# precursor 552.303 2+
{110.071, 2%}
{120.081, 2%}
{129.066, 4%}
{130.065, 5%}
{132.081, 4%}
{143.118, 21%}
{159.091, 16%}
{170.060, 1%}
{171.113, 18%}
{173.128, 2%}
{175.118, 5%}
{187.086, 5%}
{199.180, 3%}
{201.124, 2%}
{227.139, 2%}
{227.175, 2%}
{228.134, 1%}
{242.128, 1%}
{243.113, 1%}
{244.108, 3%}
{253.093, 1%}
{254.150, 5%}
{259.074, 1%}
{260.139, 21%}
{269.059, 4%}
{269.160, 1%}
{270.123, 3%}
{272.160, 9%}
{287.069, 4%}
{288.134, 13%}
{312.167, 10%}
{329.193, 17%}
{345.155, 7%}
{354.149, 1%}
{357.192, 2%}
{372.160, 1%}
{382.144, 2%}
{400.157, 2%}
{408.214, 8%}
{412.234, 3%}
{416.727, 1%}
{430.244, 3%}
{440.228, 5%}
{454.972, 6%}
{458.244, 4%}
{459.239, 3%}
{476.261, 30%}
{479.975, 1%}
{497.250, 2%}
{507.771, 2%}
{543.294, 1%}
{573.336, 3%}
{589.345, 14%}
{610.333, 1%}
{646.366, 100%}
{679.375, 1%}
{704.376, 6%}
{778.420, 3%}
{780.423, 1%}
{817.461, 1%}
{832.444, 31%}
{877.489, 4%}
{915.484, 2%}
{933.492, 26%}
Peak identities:
175.118	y1 +R
329.193	y3 +PG
476.261	y4 +F
589.345	y5 +I
646.366	y6 +G
832.444	y7 +W
416.727	y7^2
933.492	y8 +T
171.113	b2 +AV
272.160	b3 +T
458.244	b4 +W
312.167	y3-NH3
459.239	y4-NH3
408.214	y7-NH3^2
915.484	y8-H2O
254.150	b3-H2O
440.228	b4-H2O
497.250	b5-H2O
610.333	b6-H2O
143.118	a2
430.244	a4
543.294	precursor-H2O^2
173.128	int VT-CO
201.124	int VT
244.108	int WG
260.139	int TW-CO
270.123	int TW-H2O
288.134	int TW
345.155	int TWG
357.192	int WGI
120.081	imm. F
159.091	imm. W
Proposed peptide: AVTWGIFPGR
Match confidence: 99%
Mods: none
Elemental formula: C53H78N14O12
Calculated monoisotopic mass: 1102.5924 Da
Share of listed intensity explained: 82%
Backbone bonds with an ion: 7 of 9
Protein match: Methylenetetrahydrofolate reductase (NADPH) (MTHFR, P42898)
Residues: 558-567
Protein's organism: Homo sapiens
Neutral mass: 1102.591 Da
Order not fixed by the main ion series: A1-V2, P8-G9

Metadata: In terms of species, the sample is from Homo sapiens. Note that fragmentation was by HCD.